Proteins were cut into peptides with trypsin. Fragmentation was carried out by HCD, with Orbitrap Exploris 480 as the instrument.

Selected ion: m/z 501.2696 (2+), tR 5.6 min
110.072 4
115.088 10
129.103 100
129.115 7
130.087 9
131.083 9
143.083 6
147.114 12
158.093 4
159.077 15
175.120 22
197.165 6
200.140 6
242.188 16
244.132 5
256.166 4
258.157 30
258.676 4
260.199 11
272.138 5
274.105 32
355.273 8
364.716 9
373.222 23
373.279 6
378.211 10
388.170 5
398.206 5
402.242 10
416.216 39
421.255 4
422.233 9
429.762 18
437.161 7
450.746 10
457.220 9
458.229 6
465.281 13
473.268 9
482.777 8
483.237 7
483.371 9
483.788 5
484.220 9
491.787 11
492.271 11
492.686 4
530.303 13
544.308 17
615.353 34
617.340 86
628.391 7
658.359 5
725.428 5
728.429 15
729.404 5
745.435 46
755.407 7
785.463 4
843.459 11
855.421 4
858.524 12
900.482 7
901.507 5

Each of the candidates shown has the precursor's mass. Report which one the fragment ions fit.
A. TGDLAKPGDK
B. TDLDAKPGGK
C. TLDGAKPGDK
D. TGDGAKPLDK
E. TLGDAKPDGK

A, TGDLAKPGDK. b and y ions matched to peaks: 14 for A, 5 for B, 8 for C, 10 for D and 8 for E.

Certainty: confident
Assignments:
m/z 129.103: y(1)-H2O
m/z 130.087: y(1)-NH3
m/z 131.083: a(2)
m/z 147.114: y(1)
m/z 159.077: b(2)
m/z 244.132: y(2)-H2O
m/z 274.105: b(3)
m/z 364.716: y(7)^2
m/z 398.206: y(4)-H2O
m/z 416.216: y(4)
m/z 422.233: y(8)^2
m/z 450.746: y(9)^2
m/z 458.229: b(5)
m/z 544.308: y(5)
m/z 615.353: y(6)
m/z 728.429: y(7)
m/z 843.459: y(8)
m/z 855.421: b(9)
m/z 900.482: y(9)